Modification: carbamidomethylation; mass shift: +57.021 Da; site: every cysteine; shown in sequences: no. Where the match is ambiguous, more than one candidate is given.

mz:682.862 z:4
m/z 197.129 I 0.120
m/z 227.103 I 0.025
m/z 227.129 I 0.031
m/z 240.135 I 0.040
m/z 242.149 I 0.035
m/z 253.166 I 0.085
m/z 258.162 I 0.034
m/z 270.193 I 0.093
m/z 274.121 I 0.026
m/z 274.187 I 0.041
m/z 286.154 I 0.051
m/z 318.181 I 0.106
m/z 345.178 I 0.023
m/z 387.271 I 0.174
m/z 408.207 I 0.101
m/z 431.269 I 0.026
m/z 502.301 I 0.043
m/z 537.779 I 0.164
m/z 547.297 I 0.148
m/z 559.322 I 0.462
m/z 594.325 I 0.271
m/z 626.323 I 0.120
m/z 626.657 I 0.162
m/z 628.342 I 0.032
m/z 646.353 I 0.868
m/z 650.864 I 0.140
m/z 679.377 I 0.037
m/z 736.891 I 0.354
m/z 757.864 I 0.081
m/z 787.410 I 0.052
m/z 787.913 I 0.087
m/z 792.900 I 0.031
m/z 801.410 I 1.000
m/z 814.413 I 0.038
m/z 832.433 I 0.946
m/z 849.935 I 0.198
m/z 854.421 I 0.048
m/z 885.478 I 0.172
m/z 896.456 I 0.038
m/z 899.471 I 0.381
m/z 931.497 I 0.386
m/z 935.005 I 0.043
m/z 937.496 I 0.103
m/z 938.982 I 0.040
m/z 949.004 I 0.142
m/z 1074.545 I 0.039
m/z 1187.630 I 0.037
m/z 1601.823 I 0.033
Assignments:
274.19  y2
387.27  y3
502.30  y4
559.32  y5
646.35  y6
832.43  y7
931.50  y8
270.19  b2
937.50  b8
1074.55  b9
537.78  b9^2
1187.63  b10
594.33  b10^2
650.86  b11^2
679.38  b12^2
736.89  b13^2
1601.82  b14
801.41  b14^2
849.94  b15^2
899.47  b16^2
949.00  b17^2
628.34  y6-18
814.41  y7-18
408.21  y7-17^2
253.17  b2-17
792.90  b14-17^2
197.13  internal PV
227.10  internal PE
258.16  internal VW-28
274.12  internal WS
286.15  internal VW
Candidate peptides:
- IRPCPELAHLLGDEPVVWSGDLVR: 99%
Modifications: only the fixed ones | Elemental formula: C122H194N34O35S | Calculated monoisotopic mass: 2727.4167 Da | Bond coverage: 16 of 23 | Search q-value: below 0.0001 | Species: Paracoccus denitrificans

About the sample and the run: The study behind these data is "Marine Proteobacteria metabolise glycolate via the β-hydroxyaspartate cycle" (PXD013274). The sample is from Paracoccus denitrificans PD1222. The sample: strain: PD1222; material: cells; time: mid-exponential phase; extract: SDS lysate, tryptic peptides (SP3). Digest: trypsin. Acquisition instrument: Q Exactive.